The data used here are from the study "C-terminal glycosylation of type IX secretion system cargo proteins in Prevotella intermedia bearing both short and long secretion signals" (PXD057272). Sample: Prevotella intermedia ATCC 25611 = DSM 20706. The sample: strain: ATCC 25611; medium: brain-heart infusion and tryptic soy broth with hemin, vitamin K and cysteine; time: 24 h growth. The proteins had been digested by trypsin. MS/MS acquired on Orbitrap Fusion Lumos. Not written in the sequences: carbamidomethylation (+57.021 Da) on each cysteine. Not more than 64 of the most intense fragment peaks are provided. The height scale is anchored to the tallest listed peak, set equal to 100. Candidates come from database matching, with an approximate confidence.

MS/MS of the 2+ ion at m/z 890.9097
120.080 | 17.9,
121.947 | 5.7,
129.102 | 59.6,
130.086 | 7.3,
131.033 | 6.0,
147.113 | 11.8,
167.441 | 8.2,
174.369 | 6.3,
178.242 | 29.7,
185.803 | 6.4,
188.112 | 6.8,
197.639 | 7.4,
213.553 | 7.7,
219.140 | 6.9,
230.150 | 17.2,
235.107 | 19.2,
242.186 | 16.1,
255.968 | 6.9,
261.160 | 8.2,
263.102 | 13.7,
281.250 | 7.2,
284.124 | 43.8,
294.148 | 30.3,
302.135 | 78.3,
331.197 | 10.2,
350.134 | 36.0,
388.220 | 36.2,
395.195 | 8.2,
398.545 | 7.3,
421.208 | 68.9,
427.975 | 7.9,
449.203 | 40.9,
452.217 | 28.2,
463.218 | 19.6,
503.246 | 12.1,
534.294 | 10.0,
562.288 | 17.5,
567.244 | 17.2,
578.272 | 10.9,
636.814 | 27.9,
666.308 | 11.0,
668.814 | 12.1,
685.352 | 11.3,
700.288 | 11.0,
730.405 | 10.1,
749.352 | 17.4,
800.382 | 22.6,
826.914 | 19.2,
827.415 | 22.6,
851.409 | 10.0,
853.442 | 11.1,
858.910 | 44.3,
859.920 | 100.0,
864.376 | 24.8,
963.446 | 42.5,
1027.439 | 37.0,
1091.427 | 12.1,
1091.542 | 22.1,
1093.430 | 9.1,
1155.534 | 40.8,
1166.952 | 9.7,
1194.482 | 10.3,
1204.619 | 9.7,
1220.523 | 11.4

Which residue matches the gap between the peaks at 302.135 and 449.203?
Observed 147.068, residue mass 147.068, matched to phenylalanine (F).

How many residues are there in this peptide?
It has 15 residues.

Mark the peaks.
- 120.080: immonium F
- 129.102: y1-H2O+
- 130.086: y1-NH3+
- 147.113: y1+
- 230.150: y2-CH4SO+
- 284.124: b3-H2O+
- 294.148: y2+
- 302.135: b3+
- 331.197: y3-CH4SO+
- 350.134: internal SDF
- 388.220: y4-CH4SO+
- 395.195: y3+
- 421.208: a4+
- 449.203: b4+
- 452.217: y4+
- 463.218: internal SDFI
- 503.246: y5-CH4SO+
- 534.294: a5+
- 562.288: b5+
- 567.244: y5+
- 666.308: y6+
- 749.352: y7-CH4SO+
- 853.442: b7+
- 858.910: precursor-CH4SO++
- 864.376: y8-CH4SO+
- 1027.439: y9-CH4SO+
- 1091.427: y9+
- 1155.534: y10-CH4SO+

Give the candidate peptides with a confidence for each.
VSDFIKYDM[Oxidation]VDGTM[Oxidation]K
Confidence in the match: 99%
Could also be: none

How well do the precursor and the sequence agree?
Theoretical m/z = 890.9102, thus error = -0.6 ppm.

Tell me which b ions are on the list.
b3, b4, b5 and b7.